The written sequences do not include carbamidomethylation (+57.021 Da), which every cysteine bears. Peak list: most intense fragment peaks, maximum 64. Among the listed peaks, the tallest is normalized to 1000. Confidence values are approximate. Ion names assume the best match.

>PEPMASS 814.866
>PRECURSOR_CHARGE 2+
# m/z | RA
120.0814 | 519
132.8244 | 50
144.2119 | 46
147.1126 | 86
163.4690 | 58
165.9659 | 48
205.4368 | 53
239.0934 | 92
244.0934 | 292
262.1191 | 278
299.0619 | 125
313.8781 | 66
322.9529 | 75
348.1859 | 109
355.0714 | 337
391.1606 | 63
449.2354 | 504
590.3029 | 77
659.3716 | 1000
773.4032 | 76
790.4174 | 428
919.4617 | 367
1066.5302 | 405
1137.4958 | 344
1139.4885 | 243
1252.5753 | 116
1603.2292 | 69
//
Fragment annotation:
y1: 147.1126
y3: 348.1859
y4: 449.2354
y6: 659.3716
y7: 790.4174
y8: 919.4617
y9: 1066.5302
NE internal: 244.0934
FN internal: 262.1191
FNE internal: 391.1606
imm. F: 120.0814
Candidates:
- GDFNEFEMPITNSK - almost certain
Monoisotopic mass: 1627.7188 Da; Cleavages seen: 7 of 13; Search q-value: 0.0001; Protein match: Uncharacterized protein LOC113497488 isoform X1 (LOC113497488, A0A7E5VWZ2); Position in protein: 707-720; Organism: Trichoplusia ni

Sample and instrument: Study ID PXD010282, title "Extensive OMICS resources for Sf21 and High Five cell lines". Species listed for the study: Spodoptera frugiperda and Trichoplusia ni. Experimental condition: strain: High Five; material: cells; extract: tryptic peptides, high pH reversed-phase prefractionated; method: MaxQuant Andromeda peak list, HCD FTMS. Proteins were digested with trypsin. Where isotope peaks gave a fragment's charge, it was converted to its singly charged m/z.